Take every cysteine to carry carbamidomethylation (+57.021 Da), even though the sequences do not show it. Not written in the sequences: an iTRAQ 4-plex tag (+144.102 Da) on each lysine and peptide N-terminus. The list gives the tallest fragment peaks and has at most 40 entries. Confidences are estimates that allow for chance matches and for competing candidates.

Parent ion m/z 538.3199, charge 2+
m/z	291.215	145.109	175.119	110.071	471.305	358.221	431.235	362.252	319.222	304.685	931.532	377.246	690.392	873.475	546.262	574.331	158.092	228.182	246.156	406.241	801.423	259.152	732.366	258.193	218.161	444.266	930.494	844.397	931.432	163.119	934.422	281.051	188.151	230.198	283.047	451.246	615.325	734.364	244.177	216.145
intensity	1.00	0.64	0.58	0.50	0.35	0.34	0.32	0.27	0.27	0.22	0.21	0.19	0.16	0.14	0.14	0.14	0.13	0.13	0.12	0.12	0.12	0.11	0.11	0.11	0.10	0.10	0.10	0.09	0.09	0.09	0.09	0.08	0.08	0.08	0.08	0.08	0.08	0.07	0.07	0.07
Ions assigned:
m/z 291.215: y1
m/z 406.241: y2
m/z 690.392: y5
m/z 258.193: b1
m/z 801.423: y6-NH3
m/z 230.198: a1
m/z 145.109: intact tag
Assignment: LQGQVDK
Estimated probability: 98%
Modifications: only the fixed ones
Theoretical neutral mass: 1074.6277 Da
Bonds covered: 4 of 6
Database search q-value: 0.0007
Taxon: Mus musculus
Order not fixed by the main ion series: G3-V5

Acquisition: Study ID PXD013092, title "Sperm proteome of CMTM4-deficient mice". Source organism: Mus musculus. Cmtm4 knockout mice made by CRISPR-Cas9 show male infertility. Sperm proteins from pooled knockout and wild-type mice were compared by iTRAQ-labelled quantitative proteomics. Conditions of this sample: material: sperm; itraq mix: Cmtm4 knockout and wild type. Peptides were produced with trypsin as the protease. The mass spectrometer used for acquisition was Q Exactive.